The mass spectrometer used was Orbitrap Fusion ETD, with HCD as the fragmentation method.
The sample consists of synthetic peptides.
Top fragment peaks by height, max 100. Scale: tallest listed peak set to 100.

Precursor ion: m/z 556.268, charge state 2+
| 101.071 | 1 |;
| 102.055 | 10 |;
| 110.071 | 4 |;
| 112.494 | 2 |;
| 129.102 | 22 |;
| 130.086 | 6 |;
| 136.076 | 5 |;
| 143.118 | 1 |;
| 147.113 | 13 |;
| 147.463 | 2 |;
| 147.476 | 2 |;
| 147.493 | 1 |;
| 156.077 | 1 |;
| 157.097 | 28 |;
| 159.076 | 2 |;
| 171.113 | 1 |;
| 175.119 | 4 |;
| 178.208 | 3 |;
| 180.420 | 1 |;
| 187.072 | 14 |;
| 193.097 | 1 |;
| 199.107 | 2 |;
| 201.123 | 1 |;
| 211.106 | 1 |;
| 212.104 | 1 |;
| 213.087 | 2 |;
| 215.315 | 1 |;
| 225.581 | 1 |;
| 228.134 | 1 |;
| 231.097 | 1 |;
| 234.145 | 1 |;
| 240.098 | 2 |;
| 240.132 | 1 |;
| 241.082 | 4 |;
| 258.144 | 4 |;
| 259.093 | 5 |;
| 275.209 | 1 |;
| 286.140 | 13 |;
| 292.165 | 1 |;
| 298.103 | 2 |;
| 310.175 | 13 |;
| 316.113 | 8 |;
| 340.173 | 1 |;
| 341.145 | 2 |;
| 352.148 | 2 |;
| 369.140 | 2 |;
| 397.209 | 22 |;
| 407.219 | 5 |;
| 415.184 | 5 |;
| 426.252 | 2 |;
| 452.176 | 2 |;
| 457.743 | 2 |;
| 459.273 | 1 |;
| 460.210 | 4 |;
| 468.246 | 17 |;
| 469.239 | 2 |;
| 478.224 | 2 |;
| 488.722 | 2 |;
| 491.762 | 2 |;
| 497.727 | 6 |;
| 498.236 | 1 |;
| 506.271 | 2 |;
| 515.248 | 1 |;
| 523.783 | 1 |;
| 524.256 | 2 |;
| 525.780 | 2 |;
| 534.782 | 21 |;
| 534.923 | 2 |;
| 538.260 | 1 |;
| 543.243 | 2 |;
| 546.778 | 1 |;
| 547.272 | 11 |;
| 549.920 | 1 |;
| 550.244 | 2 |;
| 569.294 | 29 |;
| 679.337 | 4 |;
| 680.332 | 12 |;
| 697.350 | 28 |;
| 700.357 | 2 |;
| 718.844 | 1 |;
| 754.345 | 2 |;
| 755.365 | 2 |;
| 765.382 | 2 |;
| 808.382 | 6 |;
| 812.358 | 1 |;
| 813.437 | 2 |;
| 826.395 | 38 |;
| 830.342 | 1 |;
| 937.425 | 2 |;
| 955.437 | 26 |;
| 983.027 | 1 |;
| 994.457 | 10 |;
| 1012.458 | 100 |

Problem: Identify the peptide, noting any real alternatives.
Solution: VGEEQTASYK
Probability: 0.99

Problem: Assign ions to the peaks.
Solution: 101.071 (imm(Q)), 102.055 (imm(E)), 129.102 (a2), 130.086 (y1-NH3), 136.076 (imm(Y)), 147.113 (y1), 157.097 (b2), 159.076 (AS internal), 187.072 (GE internal), 231.097 (EE-CO internal), 241.082 (EE-H2O internal), 258.144 (a3), 259.093 (EE internal), 286.140 (b3), 292.165 (y2-H2O), 298.103 (GEE-H2O internal), 310.175 (y2), 316.113 (GEE internal), 340.173 (y6-H2O^2), 397.209 (y3), 415.184 (b4), 468.246 (y4), 478.224 (y8^2), 497.727 (y9-H2O^2), 498.236 (y9-H2O^2 M+1), 515.248 (a5), 543.243 (b5), 569.294 (y5), 679.337 (y6-H2O), 680.332 (y6-NH3), 697.350 (y6), 808.382 (y7-H2O), 826.395 (y7), 937.425 (y8-H2O), 955.437 (y8), 994.457 (y9-H2O), 1012.458 (y9)